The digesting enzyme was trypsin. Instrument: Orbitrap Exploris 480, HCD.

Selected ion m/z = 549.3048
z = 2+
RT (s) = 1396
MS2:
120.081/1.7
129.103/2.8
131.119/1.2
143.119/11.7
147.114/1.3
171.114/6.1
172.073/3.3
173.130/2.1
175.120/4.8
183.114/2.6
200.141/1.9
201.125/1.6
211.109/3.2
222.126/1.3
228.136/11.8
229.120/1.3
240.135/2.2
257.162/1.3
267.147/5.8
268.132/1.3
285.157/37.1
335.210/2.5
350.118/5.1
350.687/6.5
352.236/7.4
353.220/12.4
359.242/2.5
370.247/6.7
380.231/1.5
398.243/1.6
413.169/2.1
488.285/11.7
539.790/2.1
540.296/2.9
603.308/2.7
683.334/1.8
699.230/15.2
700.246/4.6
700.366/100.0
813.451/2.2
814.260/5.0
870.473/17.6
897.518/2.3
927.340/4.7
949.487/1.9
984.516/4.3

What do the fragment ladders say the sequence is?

The precursor at m/z 549.3048 with charge 2+ has a neutral mass of 1096.595 Da.

Take water plus a proton (19.018) as the start and read the y series from the C-terminus:
y1 175.120: +156.102 = R
y3 359.242: +184.122 = a gap that may be A + L/I (this step gives no order)
y4 488.285: +129.043 = E
y5 603.308: +115.023 = D
y6 700.366: +97.058 = P
y7 813.451: +113.085 = L/I
y8 870.473: +57.022 = G
y9 984.516: +114.043 = N
From the final y ion to the whole peptide (MH+): 113.09 = L/I

b series, N-terminal residue first, counted from a proton (1.007):
b2 228.136: +227.129 = a gap that may be A + R, or L/I + N, or Q + V (this step gives no order)
b3 285.157: +57.021 = G
b4 398.243: +113.086 = L/I

Putting the steps together: LNGLPDE[gap 184.122]R. This is not a full sequence. Any L could be I.

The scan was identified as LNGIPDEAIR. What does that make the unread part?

The gap of 184.122 is AI, calculated 184.121.
Its calculated mass is 1096.588 Da, and the precursor gives 1096.595.

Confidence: 99%
Peak annotations: 143.119 int. GI-CO, 171.114 int. GI, 172.073 int. NG, 175.120 y1+, 200.141 a2+, 211.109 b2-NH3+, 228.136 b2+, 257.162 a3+, 267.147 b3-H2O+, 268.132 b3-NH3+, 285.157 b3+, 350.687 y6++, 359.242 y3+, 370.247 a4+, 380.231 b4-H2O+, 398.243 b4+, 413.169 int. PDEA, 488.285 y4+, 540.296 precursor-H2O++, 603.308 y5+, 683.334 y6-NH3+, 700.366 y6+, 813.451 y7+, 870.473 y8+, 984.516 y9+